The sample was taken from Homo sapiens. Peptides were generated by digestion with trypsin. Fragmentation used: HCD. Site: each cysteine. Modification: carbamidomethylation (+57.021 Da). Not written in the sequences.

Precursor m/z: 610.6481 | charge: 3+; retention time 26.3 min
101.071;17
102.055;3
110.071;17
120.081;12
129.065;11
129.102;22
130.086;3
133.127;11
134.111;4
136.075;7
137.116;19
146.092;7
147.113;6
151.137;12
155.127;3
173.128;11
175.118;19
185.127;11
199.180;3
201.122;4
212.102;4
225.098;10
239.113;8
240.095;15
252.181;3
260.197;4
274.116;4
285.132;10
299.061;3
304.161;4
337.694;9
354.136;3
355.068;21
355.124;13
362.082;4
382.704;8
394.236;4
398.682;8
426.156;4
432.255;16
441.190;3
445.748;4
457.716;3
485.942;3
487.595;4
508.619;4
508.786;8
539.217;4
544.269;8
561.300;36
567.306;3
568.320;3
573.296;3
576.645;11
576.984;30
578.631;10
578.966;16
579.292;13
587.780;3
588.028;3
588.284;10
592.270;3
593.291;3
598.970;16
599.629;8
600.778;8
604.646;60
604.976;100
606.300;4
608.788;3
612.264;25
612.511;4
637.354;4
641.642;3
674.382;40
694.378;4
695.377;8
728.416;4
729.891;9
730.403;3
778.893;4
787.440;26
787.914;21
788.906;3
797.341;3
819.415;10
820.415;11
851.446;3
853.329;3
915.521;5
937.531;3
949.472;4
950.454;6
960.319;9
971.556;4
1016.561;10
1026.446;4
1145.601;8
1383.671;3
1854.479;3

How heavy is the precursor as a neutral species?
1828.922 Da = 3 × (m/z − 1.00728).

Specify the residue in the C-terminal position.
R, arginine.

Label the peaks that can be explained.
a1 = 101.071; imm(E) = 102.055; y1 = 175.118; b2-H2O = 239.113; b2-NH3 = 240.095; y2 = 304.161; y5^2 = 337.694; b3-H2O = 354.136; b3-NH3 = 355.124; y6^2 = 394.236; b7-H2O^2 = 398.682; b4-NH3 = 426.156; y3 = 432.255; y8^2 = 508.786; b5-H2O = 539.217; y4-NH3 = 544.269; y4 = 561.300; p-H2O^3 = 604.646; p-NH3^3 = 604.976; y10^2 = 637.354; y5 = 674.382; y11^2 = 694.378; y12^2 = 729.891; y13-NH3^2 = 778.893; b7-NH3 = 797.341; b14-H2O^2 = 819.415; y14^2 = 851.446; y7 = 915.521; y8 = 1016.561; b9-NH3 = 1026.446; y9 = 1145.601

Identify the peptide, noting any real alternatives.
{"QQDANKETQLLEKER": "very strong, 99%"}

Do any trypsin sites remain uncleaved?
2, on the C-terminal side of K6 and K13.

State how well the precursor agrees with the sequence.
Calc. m/z 610.6499, error -3.0 ppm.